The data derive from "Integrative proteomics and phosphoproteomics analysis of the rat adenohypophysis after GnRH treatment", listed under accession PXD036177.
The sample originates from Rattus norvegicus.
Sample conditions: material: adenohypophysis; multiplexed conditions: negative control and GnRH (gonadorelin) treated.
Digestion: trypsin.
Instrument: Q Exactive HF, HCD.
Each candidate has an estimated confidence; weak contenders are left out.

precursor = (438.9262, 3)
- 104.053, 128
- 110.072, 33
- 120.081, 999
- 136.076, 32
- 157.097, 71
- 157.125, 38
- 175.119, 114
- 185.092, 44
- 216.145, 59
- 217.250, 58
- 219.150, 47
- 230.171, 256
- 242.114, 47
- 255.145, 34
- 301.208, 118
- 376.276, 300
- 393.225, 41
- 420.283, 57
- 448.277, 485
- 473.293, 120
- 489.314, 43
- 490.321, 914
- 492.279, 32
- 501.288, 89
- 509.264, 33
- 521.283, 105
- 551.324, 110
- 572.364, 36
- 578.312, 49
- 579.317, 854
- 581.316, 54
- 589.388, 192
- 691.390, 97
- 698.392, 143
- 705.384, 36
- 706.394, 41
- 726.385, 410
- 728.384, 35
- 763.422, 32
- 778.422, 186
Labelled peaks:
376.28 → y(1)
490.32 → y(2)
589.39 → y(3)
301.21 → b(1)
448.28 → b(2)
579.32 → b(3)
726.39 → b(4)
473.29 → y(2)-NH3
572.36 → y(3)-NH3
420.28 → a(2)
551.32 → a(3)
698.39 → a(4)
104.05 → imm. M
120.08 → imm. F
230.17 → tag ion
Sequence: [+229.1629]-AFMFVNK[+229.1629] (confidence 0.99)
Chemical formula: C57[13C]8H101N11[15N]2O13S
Calculated monoisotopic mass: 1313.7572 Da
Error: -0.3 ppm
Intensity explained: 78%
Bond coverage: 6 of 6
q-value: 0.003
Precursor neutral mass: 1313.757 Da